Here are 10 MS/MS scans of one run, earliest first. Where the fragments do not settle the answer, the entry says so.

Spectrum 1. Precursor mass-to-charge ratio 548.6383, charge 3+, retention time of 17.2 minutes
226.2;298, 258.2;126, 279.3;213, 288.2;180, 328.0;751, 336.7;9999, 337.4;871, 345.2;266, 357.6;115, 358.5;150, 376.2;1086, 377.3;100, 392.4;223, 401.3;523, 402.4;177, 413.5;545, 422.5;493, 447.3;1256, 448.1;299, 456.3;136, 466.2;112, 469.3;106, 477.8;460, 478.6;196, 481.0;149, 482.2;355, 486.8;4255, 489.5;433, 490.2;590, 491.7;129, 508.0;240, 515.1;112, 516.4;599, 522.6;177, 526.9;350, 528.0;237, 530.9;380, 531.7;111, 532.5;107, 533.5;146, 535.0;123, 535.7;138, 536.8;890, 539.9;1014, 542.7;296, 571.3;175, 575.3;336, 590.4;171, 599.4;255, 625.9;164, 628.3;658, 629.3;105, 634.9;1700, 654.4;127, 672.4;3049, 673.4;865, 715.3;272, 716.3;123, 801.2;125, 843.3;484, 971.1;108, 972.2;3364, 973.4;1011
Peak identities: 376.2 y1 | 447.3 y2 | 575.3 y3 | 672.4 y4 | 336.7 y4 2+ | 401.3 y5 2+ | 628.3 b4 | 715.3 b5 | 843.3 b6 | 486.8 b7 2+ | 599.4 b9 2+ | 634.9 b10 2+ | 477.8 b7-H2O 2+ | 377.3 y1 isotope | 629.3 b4 isotope | 673.4 y4 isotope | 716.3 b5 isotope
Top hit: [+229.1629]-ATPESQEPQAK[+229.1629]
Estimated confidence: almost certain, 99%
Monoisotopic mass: 1642.8932 Da | Matched intensity: 60% | Bond coverage: 7 of 10 | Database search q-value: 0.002

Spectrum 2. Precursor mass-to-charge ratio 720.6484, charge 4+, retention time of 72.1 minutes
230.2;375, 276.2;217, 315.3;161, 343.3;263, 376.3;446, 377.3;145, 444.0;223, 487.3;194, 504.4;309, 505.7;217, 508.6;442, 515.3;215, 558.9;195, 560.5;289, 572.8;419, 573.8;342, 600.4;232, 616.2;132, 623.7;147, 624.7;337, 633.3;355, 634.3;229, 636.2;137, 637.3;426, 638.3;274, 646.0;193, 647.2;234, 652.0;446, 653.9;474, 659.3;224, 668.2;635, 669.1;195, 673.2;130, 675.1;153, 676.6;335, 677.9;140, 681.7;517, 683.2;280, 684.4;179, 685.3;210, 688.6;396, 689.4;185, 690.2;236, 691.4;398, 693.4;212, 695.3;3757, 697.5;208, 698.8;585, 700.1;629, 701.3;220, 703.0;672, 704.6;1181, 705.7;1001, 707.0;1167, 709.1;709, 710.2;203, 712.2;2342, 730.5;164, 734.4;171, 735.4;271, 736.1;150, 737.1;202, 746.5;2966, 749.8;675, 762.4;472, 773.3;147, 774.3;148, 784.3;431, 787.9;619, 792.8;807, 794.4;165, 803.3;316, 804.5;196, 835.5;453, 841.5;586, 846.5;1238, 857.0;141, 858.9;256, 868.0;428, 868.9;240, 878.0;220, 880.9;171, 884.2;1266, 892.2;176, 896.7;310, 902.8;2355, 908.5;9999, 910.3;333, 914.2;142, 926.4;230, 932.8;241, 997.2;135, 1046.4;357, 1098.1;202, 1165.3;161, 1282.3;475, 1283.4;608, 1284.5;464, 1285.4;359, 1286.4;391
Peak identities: 376.3 y1 | 504.4 y2 | 633.3 y3 | 762.4 y4 | 746.5 y8 2+ | 846.5 y14 3+ | 343.3 b1 | 695.3 b7 2+ | 787.9 b9 2+ | 707.0 b11 3+ | 792.8 b13 3+ | 377.3 y1 isotope
Top hit: [+229.1629]-LWK[+229.1629]EEEDGQ[+0.9840]WK[+229.1629]EEQK[+229.1629]
Estimated confidence: about even, 50%
Could also be: [+229.1629]-LWK[+229.1629]EEEDGQWK[+229.1629]EEQK[+229.1629] picked at isotope +1 - about even, 45%
Either deamidation, or the instrument picked a heavier isotope.

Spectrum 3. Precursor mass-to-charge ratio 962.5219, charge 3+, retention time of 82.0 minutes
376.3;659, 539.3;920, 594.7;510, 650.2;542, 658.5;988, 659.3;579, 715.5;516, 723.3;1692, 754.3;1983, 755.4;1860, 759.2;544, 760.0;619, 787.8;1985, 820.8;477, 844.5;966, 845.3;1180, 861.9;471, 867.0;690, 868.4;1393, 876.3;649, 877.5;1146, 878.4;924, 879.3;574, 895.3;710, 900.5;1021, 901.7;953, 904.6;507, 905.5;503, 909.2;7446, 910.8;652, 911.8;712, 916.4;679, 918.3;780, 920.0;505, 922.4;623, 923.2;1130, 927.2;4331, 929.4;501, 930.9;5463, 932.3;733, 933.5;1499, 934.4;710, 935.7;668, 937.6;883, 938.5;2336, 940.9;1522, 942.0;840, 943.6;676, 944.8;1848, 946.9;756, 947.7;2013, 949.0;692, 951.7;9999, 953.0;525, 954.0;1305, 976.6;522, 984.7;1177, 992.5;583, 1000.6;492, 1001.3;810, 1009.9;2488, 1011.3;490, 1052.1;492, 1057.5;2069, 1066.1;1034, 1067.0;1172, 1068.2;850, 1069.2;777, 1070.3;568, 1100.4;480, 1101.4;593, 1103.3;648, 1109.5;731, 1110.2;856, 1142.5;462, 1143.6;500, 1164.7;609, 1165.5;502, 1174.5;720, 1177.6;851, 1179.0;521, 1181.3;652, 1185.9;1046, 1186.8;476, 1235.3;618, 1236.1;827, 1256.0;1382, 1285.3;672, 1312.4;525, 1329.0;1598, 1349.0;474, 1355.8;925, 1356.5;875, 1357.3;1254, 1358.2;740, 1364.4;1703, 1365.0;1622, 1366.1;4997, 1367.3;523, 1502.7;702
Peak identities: 376.3 y1 | 539.3 y2 | 868.4 y5 | 1185.9 y16 2+ | 1236.1 y17 2+ | 1285.3 y18 2+ | 715.5 b5 | 658.5 b8 2+ | 723.3 b9 2+ | 787.8 b10 2+ | 844.5 b11 2+ | 909.2 b12 2+ | 1009.9 b14 2+ | 1066.1 b15 2+ | 1109.5 b16 2+ | 1256.0 b18 2+ | 938.5 y6-NH3
Top hit: [+229.1629]-SVVSLK[+229.1629]NEEENENSISQ[+0.9840]YK[+229.1629]
Estimated confidence: more likely than not, 70%
Could also be: [+229.1629]-SVVSLK[+229.1629]NEEENENSISQYK[+229.1629] picked at isotope +1 - less likely, 5%

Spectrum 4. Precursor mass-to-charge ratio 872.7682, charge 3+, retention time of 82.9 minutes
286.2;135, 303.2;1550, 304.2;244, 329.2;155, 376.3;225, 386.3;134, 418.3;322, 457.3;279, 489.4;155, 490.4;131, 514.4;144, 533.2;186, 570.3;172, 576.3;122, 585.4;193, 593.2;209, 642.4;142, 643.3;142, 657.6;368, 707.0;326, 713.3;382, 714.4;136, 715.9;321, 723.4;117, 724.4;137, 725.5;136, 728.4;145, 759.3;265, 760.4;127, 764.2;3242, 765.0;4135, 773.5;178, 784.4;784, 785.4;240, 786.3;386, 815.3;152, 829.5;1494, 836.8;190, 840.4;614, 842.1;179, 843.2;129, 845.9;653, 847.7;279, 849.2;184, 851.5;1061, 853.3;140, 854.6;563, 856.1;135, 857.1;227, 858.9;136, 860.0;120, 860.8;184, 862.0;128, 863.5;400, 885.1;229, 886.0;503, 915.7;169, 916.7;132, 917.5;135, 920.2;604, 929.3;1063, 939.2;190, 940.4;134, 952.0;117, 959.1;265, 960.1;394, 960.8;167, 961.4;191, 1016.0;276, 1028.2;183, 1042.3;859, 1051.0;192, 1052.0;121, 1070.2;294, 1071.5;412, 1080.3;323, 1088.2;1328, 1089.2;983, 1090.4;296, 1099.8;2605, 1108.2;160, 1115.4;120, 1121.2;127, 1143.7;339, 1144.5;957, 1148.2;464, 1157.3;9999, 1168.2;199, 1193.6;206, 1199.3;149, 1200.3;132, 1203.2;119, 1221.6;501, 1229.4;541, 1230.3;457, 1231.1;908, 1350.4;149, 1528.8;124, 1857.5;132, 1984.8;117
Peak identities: 303.2 y2 | 418.3 y3 | 759.3 y6 | 1088.2 y9 | 1016.0 y18 2+ | 1080.3 y20 2+ | 1144.5 y22 2+ | 457.3 b3 | 713.3 b7 | 784.4 b8 | 657.6 b12 2+ | 707.0 b13 2+ | 764.2 b14 2+ | 929.3 b17 2+ | 1042.3 b19 2+ | 1099.8 b20 2+ | 1157.3 b21 2+ | 863.5 b9-H2O | 1148.2 b21-H2O 2+ | 714.4 b7 isotope | 760.4 y6 isotope | 785.4 b8 isotope | 1089.2 y9 isotope
Top hit: [+229.1629]-VGAGAGAAPFREVDEISPEDDQR picked at isotope +1
Estimated confidence: about even, 60%

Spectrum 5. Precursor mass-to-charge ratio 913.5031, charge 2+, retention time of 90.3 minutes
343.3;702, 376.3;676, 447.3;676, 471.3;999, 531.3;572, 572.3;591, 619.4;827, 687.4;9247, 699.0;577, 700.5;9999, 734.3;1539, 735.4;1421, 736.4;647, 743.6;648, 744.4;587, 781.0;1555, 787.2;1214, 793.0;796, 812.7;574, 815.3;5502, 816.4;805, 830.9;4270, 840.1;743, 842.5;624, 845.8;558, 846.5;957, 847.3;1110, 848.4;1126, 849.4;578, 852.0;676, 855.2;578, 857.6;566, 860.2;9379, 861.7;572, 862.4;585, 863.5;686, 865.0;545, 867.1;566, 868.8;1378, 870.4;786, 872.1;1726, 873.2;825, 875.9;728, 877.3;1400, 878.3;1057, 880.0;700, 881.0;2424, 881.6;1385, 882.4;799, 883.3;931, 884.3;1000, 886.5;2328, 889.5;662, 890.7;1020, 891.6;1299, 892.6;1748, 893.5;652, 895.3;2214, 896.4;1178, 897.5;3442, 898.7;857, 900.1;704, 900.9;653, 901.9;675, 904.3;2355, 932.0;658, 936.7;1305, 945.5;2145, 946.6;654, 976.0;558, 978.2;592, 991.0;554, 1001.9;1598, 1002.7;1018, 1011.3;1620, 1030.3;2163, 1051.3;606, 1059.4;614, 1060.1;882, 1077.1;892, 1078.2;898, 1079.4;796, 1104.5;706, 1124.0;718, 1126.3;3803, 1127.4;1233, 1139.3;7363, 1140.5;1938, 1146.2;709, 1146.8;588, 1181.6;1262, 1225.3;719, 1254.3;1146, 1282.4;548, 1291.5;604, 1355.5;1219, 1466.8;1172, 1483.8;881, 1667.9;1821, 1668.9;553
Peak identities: 700.5 y6 | 1139.3 y11 | 1254.3 y12 | 1355.5 y13 | 1483.8 y14 | 471.3 b2 | 572.3 b3 | 687.4 b4 | 1126.3 b9 | 1225.3 b10 | 1466.8 b12 | 895.3 y8-NH3 | 787.2 a6 | 815.3 y7 or b6 | 1011.3 y9 or b8 | 904.3 p-H2O 2+ | 1127.4 b9 isotope | 1140.5 y11 isotope
Top hit: [+229.1629]-LQTN[+0.9840]GAVPDVLQQGR
Estimated confidence: almost certain, 99%
Monoisotopic mass: 1824.9897 Da | Matched intensity: 37% | Bond coverage: 7 of 14 | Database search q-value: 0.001

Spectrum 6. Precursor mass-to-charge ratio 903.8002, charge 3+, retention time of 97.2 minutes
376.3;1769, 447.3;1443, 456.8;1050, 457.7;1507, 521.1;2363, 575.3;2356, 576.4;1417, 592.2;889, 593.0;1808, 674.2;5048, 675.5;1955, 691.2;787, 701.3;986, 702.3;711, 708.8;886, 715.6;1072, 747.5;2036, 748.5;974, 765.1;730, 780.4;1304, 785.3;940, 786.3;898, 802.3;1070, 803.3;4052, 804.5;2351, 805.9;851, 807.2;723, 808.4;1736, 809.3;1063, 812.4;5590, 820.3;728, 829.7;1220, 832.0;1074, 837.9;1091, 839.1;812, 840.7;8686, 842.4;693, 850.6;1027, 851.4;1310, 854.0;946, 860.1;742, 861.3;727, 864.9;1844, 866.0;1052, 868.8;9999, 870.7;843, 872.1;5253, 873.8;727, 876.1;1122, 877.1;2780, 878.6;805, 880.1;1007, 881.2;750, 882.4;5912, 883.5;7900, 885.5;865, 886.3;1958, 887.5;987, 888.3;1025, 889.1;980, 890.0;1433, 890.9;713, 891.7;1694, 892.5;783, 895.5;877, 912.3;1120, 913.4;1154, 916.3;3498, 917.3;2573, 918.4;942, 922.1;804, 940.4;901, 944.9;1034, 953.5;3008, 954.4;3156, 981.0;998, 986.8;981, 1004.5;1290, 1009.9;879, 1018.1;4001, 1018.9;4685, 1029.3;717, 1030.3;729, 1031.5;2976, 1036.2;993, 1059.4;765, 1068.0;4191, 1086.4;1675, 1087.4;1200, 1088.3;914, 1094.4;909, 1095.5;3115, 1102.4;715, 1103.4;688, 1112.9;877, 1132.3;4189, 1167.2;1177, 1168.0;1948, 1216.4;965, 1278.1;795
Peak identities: 447.3 y2 | 575.3 y3 | 674.2 y4 | 803.3 y5 | 916.3 y6 | 1029.3 y7 | 1086.4 y8 | 885.5 y13 2+ | 954.4 y14 2+ | 1004.5 y15 2+ | 701.3 b5 | 802.3 b6 | 592.2 b9 2+ | 747.5 b11 2+ | 840.7 b13 2+ | 953.5 b15 2+ | 1018.1 b16 2+ | 1167.2 b19 2+ or y18-H2O 2+ | 804.5 y5 isotope | 917.3 y6 isotope | 1087.4 y8 isotope
Top hit: [+229.1629]-GATELTHEDYM[+15.9949]EGILEVQAK[+229.1629] picked at isotope +1
Estimated confidence: more likely than not, 80%
Could also be: [+229.1629]-GATELTHEDYM[+15.9949]EGILEVQ[+0.9840]AK[+229.1629] - less likely, 10%
Either deamidation, or the instrument picked a heavier isotope.

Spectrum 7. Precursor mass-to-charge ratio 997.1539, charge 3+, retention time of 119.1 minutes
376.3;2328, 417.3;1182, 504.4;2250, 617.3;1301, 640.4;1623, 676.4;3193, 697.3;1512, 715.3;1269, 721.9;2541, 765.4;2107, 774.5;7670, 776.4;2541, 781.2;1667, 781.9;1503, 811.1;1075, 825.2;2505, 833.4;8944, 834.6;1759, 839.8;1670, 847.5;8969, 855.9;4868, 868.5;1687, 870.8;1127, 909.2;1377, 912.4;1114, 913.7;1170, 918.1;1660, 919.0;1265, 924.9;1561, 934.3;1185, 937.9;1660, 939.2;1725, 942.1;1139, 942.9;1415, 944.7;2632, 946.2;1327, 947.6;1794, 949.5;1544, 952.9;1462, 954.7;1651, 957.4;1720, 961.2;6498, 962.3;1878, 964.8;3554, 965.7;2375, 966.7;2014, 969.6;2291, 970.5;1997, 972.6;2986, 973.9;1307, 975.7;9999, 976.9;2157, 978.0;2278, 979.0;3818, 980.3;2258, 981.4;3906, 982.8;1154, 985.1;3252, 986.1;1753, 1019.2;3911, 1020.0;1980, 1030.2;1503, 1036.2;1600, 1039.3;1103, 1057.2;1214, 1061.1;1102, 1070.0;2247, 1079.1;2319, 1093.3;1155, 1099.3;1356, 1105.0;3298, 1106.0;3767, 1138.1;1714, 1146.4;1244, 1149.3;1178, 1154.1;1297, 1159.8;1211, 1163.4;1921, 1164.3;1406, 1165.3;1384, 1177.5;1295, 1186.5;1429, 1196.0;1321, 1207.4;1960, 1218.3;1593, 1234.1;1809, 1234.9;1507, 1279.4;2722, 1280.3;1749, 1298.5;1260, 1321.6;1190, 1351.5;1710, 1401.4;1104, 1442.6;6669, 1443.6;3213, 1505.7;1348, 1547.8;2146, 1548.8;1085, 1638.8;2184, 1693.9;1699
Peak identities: 376.3 y1 | 833.4 y5 | 417.3 y5 2+ | 934.3 y6 | 1163.4 y9 | 1351.5 y11 | 676.4 y11 2+ | 1547.8 y13 | 774.5 y13 2+ | 855.9 y14 2+ | 1279.4 b9 | 1442.6 b10 | 1638.8 b12 | 1079.1 b18 2+ | 1207.4 b20 2+ | 1019.2 b7 or b17-H2O 2+ | 1164.3 y9 isotope | 1280.3 b9 isotope | 1443.6 b10 isotope | 1548.8 y13 isotope
Top hit: [+229.1629]-NIEGQM[+15.9949]TPYYPVGMGN[+0.9840]GTPC[+57.0215]SLK[+229.1629]
Estimated confidence: highly likely, 85%
Monoisotopic mass: 2988.4437 Da | Matched intensity: 28% | Bond coverage: 8 of 22 | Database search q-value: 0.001

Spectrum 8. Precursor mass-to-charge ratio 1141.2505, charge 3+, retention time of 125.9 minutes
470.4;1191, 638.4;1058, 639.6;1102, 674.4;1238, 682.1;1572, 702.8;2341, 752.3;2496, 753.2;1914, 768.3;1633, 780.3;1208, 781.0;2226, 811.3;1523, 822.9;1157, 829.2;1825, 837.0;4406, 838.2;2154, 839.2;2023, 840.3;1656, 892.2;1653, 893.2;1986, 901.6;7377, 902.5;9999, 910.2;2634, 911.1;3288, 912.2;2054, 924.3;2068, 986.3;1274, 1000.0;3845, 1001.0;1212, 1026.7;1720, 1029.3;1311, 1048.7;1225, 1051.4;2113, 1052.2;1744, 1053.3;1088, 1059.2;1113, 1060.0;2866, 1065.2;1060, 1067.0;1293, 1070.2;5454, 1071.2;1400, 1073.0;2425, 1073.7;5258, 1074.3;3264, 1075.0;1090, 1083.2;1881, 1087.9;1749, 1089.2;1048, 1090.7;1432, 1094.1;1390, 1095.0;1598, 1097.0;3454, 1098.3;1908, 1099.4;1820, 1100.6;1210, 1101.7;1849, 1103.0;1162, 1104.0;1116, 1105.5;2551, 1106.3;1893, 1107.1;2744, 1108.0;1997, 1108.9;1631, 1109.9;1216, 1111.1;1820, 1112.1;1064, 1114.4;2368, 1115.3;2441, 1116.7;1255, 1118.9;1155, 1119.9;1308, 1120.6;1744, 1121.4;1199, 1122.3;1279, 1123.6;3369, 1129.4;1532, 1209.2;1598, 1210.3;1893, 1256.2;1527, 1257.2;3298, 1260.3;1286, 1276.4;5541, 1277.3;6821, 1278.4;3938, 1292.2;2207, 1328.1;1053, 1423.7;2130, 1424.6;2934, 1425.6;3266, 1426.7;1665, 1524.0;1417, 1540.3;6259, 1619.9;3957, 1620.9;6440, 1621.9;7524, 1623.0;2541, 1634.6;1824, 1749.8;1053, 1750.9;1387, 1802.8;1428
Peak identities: 1051.4 y7 | 1277.3 y9 | 1424.6 y10 | 1620.9 y12 | 1749.8 y13 | 1107.1 y18 2+ | 1292.2 y22 2+ | 768.3 b5 | 910.2 b7 | 780.3 b14 2+ | 837.0 b15 2+ | 901.6 b16 2+ | 1000.0 b18 2+ | 1073.0 b19 2+ | 1052.2 y7 isotope | 1278.4 y9 isotope | 1425.6 y10 isotope | 1621.9 y12 isotope | 1750.9 y13 isotope
Top hit: [+229.1629]-DPVQVAAPSDHGVGIEPVFPENTEN[+0.9840]SEK[+229.1629]
Estimated confidence: about even, 55%
Could also be: [+229.1629]-DPVQVAAPSDHGVGIEPVFPEN[+0.9840]TENSEK[+229.1629] - less likely, 30%
Localization is not certain.

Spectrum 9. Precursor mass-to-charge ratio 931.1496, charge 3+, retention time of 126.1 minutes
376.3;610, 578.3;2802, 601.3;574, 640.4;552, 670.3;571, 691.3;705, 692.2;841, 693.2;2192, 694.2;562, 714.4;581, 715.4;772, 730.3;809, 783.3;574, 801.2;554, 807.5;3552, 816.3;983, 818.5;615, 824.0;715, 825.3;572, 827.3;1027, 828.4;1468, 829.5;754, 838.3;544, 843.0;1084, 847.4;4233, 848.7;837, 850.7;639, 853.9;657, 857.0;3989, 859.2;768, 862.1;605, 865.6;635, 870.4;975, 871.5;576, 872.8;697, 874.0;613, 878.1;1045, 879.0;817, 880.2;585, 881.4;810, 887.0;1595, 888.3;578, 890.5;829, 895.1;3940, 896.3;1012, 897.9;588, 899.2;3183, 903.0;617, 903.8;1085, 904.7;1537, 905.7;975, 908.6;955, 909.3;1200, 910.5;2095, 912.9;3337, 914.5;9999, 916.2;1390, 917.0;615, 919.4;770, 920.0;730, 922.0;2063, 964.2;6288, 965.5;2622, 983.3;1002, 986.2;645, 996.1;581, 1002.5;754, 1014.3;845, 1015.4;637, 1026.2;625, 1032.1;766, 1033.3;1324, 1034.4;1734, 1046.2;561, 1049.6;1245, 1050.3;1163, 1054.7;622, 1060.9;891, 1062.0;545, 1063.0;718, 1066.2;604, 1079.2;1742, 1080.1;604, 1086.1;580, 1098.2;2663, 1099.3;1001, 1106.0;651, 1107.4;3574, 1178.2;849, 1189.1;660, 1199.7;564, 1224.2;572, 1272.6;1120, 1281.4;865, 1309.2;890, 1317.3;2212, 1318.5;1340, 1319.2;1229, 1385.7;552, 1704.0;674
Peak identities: 578.3 y5 | 693.2 y6 | 964.2 y9 | 1079.2 y10 | 847.4 y14 2+ | 904.7 y15 2+ | 783.3 b4 | 870.4 b5 | 983.3 b6 | 1098.2 b7 | 807.5 b10 2+ | 857.0 b11 2+ | 914.5 b12 2+ | 1107.4 b16 2+ | 1309.2 b20 2+ | 1178.2 y11 or b18 2+ | 694.2 y6 isotope | 871.5 b5 isotope | 1080.1 y10 isotope | 1099.3 b7 isotope
Top hit: [+229.1629]-YNYLSLDSAK[+229.1629]VN[+0.9840]GVDDAANFR
Estimated confidence: almost certain, 98%
Monoisotopic mass: 2790.4230 Da | Matched intensity: 39% | Bond coverage: 10 of 20 | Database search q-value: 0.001

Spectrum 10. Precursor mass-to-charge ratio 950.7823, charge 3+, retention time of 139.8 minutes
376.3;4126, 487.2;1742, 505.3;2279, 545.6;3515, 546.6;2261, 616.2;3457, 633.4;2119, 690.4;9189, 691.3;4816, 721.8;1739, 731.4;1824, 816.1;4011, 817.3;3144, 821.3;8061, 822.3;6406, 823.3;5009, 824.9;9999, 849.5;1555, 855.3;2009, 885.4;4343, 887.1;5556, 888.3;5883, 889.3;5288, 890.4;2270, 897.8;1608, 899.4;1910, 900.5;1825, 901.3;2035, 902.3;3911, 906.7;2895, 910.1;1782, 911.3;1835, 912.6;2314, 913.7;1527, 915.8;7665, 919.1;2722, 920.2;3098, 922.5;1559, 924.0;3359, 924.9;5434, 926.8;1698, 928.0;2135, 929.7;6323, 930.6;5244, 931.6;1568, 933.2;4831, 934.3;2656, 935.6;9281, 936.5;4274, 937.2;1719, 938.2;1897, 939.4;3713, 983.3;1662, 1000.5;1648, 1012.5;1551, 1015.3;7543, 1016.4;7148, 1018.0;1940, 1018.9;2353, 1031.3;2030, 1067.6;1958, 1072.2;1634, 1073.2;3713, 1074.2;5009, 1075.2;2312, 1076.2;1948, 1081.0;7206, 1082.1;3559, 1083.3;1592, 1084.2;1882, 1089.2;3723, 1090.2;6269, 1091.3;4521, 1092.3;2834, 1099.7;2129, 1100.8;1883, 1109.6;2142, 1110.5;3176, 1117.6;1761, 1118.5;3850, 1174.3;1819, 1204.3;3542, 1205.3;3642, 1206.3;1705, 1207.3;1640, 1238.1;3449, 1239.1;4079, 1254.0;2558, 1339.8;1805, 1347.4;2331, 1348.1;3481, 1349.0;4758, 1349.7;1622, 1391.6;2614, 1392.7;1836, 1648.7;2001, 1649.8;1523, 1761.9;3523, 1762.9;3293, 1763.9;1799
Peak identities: no ion series assigned
Top hit: no reliable match

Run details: Derived from Homo sapiens. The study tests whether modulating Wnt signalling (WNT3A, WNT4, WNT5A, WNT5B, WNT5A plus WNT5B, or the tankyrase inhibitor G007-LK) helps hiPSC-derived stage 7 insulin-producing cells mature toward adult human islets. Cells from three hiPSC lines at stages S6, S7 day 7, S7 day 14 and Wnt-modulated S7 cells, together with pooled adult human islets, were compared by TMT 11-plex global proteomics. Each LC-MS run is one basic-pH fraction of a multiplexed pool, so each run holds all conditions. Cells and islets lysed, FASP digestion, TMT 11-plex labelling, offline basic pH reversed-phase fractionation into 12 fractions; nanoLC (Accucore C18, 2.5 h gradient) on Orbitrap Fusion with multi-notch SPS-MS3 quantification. Conditions of this sample: run type: fraction series; material: hiPSC-derived pancreatic endocrine cells and adult pancreatic islets (mixed in TMT pool); extract: basic pH reversed-phase peptide fraction. Proteins were digested with trypsin. Fragmentation: CID; instrument: Orbitrap Fusion. The fragment scans are low resolution (about ±0.5 m/z).